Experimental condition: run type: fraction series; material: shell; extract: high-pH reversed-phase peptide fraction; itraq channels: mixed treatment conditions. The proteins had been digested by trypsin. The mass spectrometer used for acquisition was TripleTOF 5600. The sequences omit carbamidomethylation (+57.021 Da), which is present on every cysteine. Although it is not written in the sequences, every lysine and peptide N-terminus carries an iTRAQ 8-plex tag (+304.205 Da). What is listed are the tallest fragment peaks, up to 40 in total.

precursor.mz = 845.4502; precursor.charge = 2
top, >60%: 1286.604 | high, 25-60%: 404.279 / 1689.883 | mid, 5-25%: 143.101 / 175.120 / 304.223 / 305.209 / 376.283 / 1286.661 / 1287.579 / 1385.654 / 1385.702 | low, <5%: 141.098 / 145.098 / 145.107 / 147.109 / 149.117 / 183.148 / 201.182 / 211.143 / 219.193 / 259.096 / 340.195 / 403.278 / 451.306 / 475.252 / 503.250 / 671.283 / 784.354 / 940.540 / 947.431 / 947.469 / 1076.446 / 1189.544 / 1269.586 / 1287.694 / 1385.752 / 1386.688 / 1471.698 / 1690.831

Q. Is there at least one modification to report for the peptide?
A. Nope.

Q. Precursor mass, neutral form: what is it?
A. Evaluating 2 × (m/z − 1.00728) gives 1688.886 Da.

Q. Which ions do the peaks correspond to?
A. y1 +R (175.120); y5 (671.283); y6 +I (784.354); y7 +Y (947.431); y9 +LE (1189.544); y10 +P (1286.604); b1 +V (404.279); y10-NH3 (1269.586); a1 (376.283); p (1689.883); int(PL-CO) (183.148); int(PL) (211.143); int(PLEY) (503.250)

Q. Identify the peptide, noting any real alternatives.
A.
#1 VPLEYISYMDR, very strong, 99%

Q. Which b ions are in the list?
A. b1.

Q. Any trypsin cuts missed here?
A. No.

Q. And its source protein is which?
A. Pro-apoptotic serine protease NMA111 (Ahy_A03g011350, A0A445DQH7), residues 458 to 468; it is shared, with other genes numbering 1.

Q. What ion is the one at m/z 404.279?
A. m/z 404.279 is assigned as b1, that is, the first residue (V), charge 1+.